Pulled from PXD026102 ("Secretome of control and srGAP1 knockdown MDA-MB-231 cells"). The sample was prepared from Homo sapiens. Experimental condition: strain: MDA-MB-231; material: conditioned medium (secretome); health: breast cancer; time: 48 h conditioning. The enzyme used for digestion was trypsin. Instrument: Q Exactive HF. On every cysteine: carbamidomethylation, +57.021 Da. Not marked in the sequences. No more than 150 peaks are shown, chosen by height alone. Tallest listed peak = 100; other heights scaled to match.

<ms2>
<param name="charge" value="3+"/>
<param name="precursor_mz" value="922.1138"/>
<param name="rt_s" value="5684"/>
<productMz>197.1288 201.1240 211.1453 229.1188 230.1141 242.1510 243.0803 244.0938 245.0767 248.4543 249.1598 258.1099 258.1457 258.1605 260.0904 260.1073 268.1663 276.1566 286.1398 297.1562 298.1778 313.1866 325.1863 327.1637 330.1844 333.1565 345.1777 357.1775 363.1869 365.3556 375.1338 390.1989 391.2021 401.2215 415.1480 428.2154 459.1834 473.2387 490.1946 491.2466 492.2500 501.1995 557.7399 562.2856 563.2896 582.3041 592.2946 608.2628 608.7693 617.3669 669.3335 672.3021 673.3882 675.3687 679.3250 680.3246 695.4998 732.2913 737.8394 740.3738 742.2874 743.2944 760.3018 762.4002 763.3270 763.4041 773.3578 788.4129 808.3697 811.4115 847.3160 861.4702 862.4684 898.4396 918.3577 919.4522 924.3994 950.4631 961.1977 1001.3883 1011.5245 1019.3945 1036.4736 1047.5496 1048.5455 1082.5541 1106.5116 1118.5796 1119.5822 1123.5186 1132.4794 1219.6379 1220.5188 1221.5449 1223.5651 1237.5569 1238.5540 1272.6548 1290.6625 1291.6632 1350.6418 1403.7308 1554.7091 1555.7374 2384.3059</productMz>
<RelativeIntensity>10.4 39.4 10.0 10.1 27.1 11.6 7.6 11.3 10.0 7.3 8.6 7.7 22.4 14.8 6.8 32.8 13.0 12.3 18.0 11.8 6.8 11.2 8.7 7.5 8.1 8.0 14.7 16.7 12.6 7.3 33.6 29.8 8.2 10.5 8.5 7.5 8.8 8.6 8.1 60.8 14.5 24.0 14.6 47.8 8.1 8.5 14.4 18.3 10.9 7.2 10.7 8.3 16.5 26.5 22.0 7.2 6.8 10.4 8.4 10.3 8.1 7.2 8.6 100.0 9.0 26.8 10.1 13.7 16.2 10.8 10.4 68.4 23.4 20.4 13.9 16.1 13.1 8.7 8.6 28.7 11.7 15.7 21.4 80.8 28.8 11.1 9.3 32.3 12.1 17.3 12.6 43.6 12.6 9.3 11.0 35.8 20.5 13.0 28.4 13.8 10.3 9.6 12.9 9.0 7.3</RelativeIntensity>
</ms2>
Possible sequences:
1. MQDLDEDATLTQLATAWVSLATGGEK (90%)
Modifications: none; Molecular formula: C118H190N30O44S; Theoretical neutral mass: 2763.3273 Da; Share of listed intensity explained: 57%; Bonds covered: 18 of 25; Taxon: Homo sapiens
Annotation: 201.1240 internal SL, 229.1188 internal DL, 230.1141 internal TQ, 242.1510 internal QL, 243.0803 b2-NH3, 244.0938 internal QD, 245.0767 internal DE, 258.1457 y2-H2O, 260.1073 b2, 276.1566 y2, 313.1866 internal QLA, 357.1775 internal QDL, 375.1338 b3, 390.1989 y4, 391.2021 y4 M+1, 473.2387 y5-H2O, 491.2466 y5, 492.2500 y5 M+1, 562.2856 y6, 563.2896 y6 M+1, 675.3687 y7, 732.2913 b6, 762.4002 y8, 763.4041 y8 M+1, 847.3160 b7, 861.4702 y9, 862.4684 y9 M+1, 918.3577 b8, 1001.3883 b9-H2O, 1019.3945 b9, 1047.5496 y10, 1048.5455 y10 M+1, 1118.5796 y11, 1119.5822 y11 M+1, 1132.4794 b10, 1219.6379 y12, 1272.6548 y13-H2O, 1290.6625 y13, 1291.6632 y13 M+1
Probably mixed in: NAADSYFSLLQGFINSLDESTQESK/3 at m/z 922.11, with 363.1869 y3, 459.1834 b5, 592.2946 y5, 679.3250 y6, 808.3697 y7, 1123.5186 y10, 1237.5569 y11, 1350.6418 y12